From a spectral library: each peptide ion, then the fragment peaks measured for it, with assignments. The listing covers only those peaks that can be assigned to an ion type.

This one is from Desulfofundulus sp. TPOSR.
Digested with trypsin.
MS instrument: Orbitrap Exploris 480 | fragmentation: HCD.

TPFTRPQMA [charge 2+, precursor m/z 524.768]
104.053 12 imm M
120.081 15 imm F
171.113 29 a2
181.098 3 b2-H2O
199.108 17 b2
217.135 15 int. PF-CO
221.097 7 y2
226.121 4 int. PQ
245.129 8 int. PF
328.167 2 b3-H2O
346.179 5 b3
350.699 1 b6²⁺
357.160 1 int. PQM
405.226 2 int. FTR
405.718 2 b7-H2O²⁺
414.728 5 b7²⁺
425.720 2 y7²⁺
446.208 7 y4
447.221 2 b4
465.238 13 y8-H2O²⁺
465.733 11 y8-NH3²⁺
474.243 77 y8²⁺
480.246 3 b8²⁺
515.763 12 precursor-H2O²⁺
602.311 9 y5
603.328 7 b5
686.334 3 y6-NH3
700.379 1 b6
703.358 61 y6
727.391 9 int. PFTRPQ
828.438 8 b7
832.420 2 y7-H2O
833.409 4 y7-NH3
850.427 100 y7
947.481 19 y8
Confidence: firm

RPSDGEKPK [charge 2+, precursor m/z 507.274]
129.103 28 y1-H2O
147.114 10 y1
226.156 18 y2-H2O
244.167 69 y2
372.261 7 y3
434.221 13 b8²⁺
456.223 16 b4
498.270 53 precursor-H2O²⁺
558.327 5 y5
642.289 20 b6
752.371 5 b7-H2O
753.362 11 b7-NH3
770.382 100 b7
857.441 8 y8
Confidence: firm

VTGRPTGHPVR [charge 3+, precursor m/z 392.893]
110.072 15 imm H
173.129 6 a2
175.120 16 y1
186.124 2 y3²⁺
258.148 4 b3
371.242 20 y3
488.778 29 y9²⁺
530.299 4 y10-H2O²⁺
530.788 9 y10-NH3²⁺
539.300 100 y10²⁺
669.372 11 b7
763.427 7 y7
Confidence: firm

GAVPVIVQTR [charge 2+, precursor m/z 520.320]
101.071 3 a2
112.087 2 imm R-NH3
129.067 5 b2
143.119 18 int. AV-CO
169.134 37 int. VP-CO
171.114 6 int. AV
175.119 13 y1
185.165 3 int. VI-CO
197.129 30 int. VP
200.140 2 a3
213.160 2 int. VI
228.135 11 b3
310.213 6 int. PVI
325.188 2 b4
404.226 6 y3
406.754 59 y7²⁺
456.290 2 y8²⁺
503.298 25 y4
616.380 81 y5
715.448 25 y6
795.481 2 y7-NH3
812.502 100 y7
Confidence: firm